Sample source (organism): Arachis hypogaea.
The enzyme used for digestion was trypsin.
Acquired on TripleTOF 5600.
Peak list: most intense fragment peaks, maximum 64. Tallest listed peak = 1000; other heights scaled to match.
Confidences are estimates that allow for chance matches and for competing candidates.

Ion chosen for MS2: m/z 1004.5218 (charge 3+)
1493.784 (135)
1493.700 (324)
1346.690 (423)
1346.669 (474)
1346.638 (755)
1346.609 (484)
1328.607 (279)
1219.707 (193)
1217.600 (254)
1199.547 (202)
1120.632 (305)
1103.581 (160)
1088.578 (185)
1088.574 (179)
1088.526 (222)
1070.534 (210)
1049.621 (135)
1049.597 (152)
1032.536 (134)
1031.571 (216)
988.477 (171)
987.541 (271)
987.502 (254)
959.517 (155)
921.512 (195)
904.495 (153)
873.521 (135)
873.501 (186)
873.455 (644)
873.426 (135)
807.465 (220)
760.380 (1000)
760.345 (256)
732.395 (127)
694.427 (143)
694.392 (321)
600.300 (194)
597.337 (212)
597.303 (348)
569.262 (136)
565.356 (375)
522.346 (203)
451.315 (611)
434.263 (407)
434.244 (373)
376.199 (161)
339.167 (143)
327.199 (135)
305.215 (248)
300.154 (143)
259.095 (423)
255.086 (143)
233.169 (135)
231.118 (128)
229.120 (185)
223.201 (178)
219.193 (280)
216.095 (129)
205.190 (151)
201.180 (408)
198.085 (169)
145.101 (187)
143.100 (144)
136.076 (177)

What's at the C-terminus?
Lysine (K).

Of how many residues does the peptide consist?
Number of residues: 20.

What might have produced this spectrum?
[iTRAQ8plex]-EYYLNTEEFIDAVAQNLENK[iTRAQ8plex] - 0.99

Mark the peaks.
760.380 -> b3, 1346.638 -> b8, 873.455 -> b4, 451.315 -> y1, 434.263 -> b1, 565.356 -> y2, 1493.700 -> b9, 694.392 -> y3, 1120.632 -> y7, 1328.607 -> b8-H2O, 987.502 -> b5, 1217.600 -> b7, 1031.571 -> y6-H2O, 1070.534 -> b6-H2O, 921.512 -> y5, 1219.707 -> y8, 229.120 -> internal ID, 1088.574 -> b6, 136.076 -> Imm-Y, 198.085 -> internal NT-H2O, 1103.581 -> y7-NH3, 959.517 -> a5, 904.495 -> y5-NH3, 1049.597 -> y6, 300.154 -> internal IDA, 216.095 -> internal NT, 732.395 -> a3

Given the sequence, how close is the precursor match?
Theoretical m/z 1004.5201; mass error +1.7 ppm.

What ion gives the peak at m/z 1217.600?
Ion b7 is the peak at m/z 1217.600: the first 7 residues (EYYLNTE), charge 1+.

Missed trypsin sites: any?
No, none.